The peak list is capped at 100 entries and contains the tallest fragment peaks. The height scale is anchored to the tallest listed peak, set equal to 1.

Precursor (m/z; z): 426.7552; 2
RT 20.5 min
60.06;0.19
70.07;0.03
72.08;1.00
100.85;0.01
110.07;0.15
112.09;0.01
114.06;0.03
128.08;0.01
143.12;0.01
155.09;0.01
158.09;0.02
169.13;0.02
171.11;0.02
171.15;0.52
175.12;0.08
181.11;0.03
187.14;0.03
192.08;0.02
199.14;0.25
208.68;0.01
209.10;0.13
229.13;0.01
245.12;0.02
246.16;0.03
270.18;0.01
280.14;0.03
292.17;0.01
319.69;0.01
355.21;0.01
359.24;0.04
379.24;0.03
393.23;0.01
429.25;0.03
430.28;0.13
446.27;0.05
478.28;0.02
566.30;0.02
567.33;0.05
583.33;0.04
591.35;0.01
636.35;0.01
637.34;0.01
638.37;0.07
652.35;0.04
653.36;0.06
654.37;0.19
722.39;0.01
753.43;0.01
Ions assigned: 175.12 [y1]; 246.16 [y2]; 359.24 [y3]; 430.28 [y4]; 583.33 [y5]; 292.17 [y5 2+]; 654.37 [y6]; 753.43 [y7]; 199.14 [b2]; 270.18 [b3]; 158.09 [y1-NH3]; 229.13 [y2-NH3]; 566.30 [y5-NH3]; 637.34 [y6-NH3]; 171.15 [a2]; 143.12 [VA-CO internal]; 171.11 [VA internal]; 72.08 [immonium V]; 110.07 [immonium H]; 112.09 [immonium R-NH3]
Potential peptides:
  VVAH(ox)ALAR (prob. 65%)

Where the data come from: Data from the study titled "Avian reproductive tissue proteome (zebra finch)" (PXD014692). The specimen is from Taeniopygia guttata. The sample: run type: fraction series; extract: RIPA buffer protein extract, SDS-PAGE in-gel tryptic digest. Enzyme used for proteolysis: trypsin. Fragmentation was carried out by HCD, with Q Exactive as the instrument.